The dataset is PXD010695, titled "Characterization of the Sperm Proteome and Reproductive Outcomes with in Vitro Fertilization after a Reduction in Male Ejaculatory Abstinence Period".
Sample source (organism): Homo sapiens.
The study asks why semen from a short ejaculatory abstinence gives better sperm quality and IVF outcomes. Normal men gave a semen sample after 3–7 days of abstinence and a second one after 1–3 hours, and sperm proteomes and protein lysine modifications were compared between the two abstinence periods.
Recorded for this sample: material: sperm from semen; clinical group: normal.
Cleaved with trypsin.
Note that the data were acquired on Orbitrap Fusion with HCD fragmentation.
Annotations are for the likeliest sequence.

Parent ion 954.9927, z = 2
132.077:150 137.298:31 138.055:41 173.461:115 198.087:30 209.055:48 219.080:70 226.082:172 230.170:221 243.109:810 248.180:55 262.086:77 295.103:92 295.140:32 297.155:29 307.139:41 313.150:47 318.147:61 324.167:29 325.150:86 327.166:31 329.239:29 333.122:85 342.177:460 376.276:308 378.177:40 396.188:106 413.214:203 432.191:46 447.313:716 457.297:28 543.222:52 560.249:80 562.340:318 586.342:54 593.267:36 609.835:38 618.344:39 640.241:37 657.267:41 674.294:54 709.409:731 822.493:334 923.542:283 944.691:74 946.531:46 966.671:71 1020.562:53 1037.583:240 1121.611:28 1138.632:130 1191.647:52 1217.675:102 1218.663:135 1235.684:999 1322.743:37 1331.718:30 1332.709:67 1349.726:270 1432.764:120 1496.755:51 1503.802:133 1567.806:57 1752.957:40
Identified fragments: y1+ (376.276), y2+ (447.313), y3+ (562.340), y4+ (709.409), y5+ (822.493), y6+ (923.542), y7+ (1037.583), y8+ (1138.632), y9+ (1235.684), y9++ (618.344), y10+ (1349.726), y11+ (1496.755), y12+ (1567.806), b2+ (243.109), b3+ (342.177), b4+ (413.214), b5+ (560.249), b6+ (674.294), y7-NH3+ (1020.562), y8-NH3+ (1121.611), y9-H2O+ (1217.675), y9-NH3+ (1218.663), y9-NH3++ (609.835), y10-H2O+ (1331.718), y10-NH3+ (1332.709), y11-CH4SO+ (1432.764), y12-CH4SO+ (1503.802), b2-NH3+ (226.082), b3-H2O+ (324.167), b3-NH3+ (325.150), b4-NH3+ (396.188), b5-NH3+ (543.222), b6-NH3+ (657.267), int(AM[Oxidation]) (219.080), int(M[Oxidation]N) (262.086), int(NPT-H2O) (295.140), int(NPT) (313.150), int(VAM[Oxidation]) (318.147), int(AM[Oxidation]N) (333.122), int(VAM[Oxidation]N) (432.191), cleaved tag (230.170)
Proposed peptide: NQVAM[Oxidation]NPTNTIFDAK[TMT6plex]
How sure: 99%
Close rivals: nothing close
From protein: Heat shock-related 70 kDa protein 2 (HSPA2, P54652)
Observed mass: 1907.971 Da
Residues whose order the peaks leave open: N1-Q2